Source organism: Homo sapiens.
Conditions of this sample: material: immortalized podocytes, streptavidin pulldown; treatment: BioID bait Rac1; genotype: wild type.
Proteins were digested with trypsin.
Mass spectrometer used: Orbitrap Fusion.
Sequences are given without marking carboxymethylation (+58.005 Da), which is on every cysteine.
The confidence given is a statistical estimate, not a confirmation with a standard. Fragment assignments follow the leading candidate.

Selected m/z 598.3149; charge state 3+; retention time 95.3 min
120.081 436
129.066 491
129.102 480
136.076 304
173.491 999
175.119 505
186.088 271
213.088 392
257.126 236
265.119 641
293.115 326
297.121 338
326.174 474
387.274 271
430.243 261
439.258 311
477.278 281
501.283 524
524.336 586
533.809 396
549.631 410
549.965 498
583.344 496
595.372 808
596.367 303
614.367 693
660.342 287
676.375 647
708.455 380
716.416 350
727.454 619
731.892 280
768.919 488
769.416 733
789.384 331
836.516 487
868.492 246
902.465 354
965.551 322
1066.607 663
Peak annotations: y1 +R (175.119), y3 +LV (387.274), y4 +H (524.336), y5 +A (595.372), y6 +L (708.455), y7 +Q (836.516), y8 +E (965.551), y9 +T (1066.607), y9^2 (533.809), y10^2 +V (583.344), y12^2 +GE (676.375), y14^2 +GQ (768.919), b2 +GA (129.066), b3 +Q (257.126), y13-NH3^2 (731.892), b4-NH3 (297.121), int QG (186.088), y14^2 13C (769.416)
ID: GAQGQGEVTEQLAHLVR
ID confidence: 0.99
Competing matches: -
Calculated mass: 1791.9228 Da; Precursor error: +0.1 ppm; Cleavages seen: 12 of 16; Measured neutral mass: 1791.923 Da
Probable co-eluting peptide: AAPDILIATPGR (2+, m/z 597.85): y4 (430.243), y5 (501.283), y6 (614.367), y7 (727.454)